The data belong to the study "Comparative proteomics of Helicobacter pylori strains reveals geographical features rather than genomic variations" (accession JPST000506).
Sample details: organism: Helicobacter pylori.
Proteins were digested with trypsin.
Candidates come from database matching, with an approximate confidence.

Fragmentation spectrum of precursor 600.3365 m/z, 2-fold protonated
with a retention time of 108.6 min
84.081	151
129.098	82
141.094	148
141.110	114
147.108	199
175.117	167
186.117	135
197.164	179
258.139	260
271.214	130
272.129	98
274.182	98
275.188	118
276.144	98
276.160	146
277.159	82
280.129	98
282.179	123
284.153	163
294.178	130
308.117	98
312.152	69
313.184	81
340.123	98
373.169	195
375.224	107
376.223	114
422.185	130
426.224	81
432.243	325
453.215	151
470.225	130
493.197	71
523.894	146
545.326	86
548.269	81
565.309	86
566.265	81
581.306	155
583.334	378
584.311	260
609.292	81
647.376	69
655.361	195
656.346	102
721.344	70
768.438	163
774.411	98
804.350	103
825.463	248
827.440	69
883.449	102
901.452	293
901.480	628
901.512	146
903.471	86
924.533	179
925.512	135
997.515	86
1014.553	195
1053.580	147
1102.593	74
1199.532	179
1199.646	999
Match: K[+57.0215]IGANNIGVEK
How sure: 50%
Other possibilities: [+57.0215]-KIGANNIGVEK - 40%
Protein match: Large ribosomal subunit protein bL19 (rplS, P56044)
Species: Helicobacter pylori
Precursor neutral mass: 1198.658 Da
Fragment ions (first sequence): 276.160 y2, 375.224 y3, 432.243 y4, 545.326 y5, 901.480 y9, 1014.553 y10, 655.361 b6, 768.438 b7, 825.463 b8, 924.533 b9, 1053.580 b10, 827.440 y8-NH3, 883.449 y9-H2O, 997.515 y10-NH3, 282.179 b2-NH3, 271.214 a2, 84.081 immonium K-NH3